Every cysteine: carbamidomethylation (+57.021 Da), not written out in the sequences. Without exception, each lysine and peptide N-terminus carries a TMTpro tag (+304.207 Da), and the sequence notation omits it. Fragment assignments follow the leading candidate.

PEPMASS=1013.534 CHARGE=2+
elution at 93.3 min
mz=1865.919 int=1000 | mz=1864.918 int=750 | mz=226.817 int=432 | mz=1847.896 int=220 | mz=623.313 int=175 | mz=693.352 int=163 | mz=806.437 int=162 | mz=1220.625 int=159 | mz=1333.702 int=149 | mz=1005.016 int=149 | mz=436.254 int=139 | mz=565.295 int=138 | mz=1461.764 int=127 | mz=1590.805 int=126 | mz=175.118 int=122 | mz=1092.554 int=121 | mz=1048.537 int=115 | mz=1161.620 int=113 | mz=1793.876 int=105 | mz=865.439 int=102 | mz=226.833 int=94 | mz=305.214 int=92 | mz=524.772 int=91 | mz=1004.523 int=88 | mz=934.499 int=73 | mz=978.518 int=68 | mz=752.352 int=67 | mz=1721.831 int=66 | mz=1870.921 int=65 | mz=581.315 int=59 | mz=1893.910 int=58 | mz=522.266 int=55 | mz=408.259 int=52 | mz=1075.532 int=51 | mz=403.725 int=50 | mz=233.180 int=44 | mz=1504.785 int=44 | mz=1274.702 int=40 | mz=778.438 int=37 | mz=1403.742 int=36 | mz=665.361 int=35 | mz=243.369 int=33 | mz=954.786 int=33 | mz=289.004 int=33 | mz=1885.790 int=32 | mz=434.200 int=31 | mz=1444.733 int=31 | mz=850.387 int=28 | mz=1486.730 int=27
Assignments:
y1 +R	175.118
y4 +AFE	522.266
y5 +T	623.313
y6 +E	752.352
y7 +I	865.439
y8 +I	978.518
y9 +N	1092.554
y10 +Q	1220.625
y11 +L	1333.702
y12 +Q	1461.764
y13 +Q[Deamidated]	1590.805
b1 +M	436.254
b2 +Q[Deamidated]	565.295
b3 +Q	693.352
b4 +L	806.437
b5 +Q	934.499
b6 +N	1048.537
b7 +I	1161.620
b8 +I	1274.702
b9 +E	1403.742
b10 +T	1504.785
y3-NH3	434.200
y9-NH3	1075.532
y12-NH3	1444.733
a1	408.259
a3	665.361
a4	778.438
precursor-H2O 2+	1004.523
precursor-NH3 2+	1005.016
tag ion	305.214
Top hit: MQ[Deamidated]QLQNIIETAFER
Confidence in the match: near certain, 99%
Modifications: deamidation on Q2 | Elemental formula: C82[13C]7H145N21[15N]2O28S | Explained intensity: 47% | Bond coverage: 11 of 13 | Order taken from the database: A11-E13

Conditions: Digestion was done with trypsin. What were the spectra measured on? Orbitrap Fusion Lumos.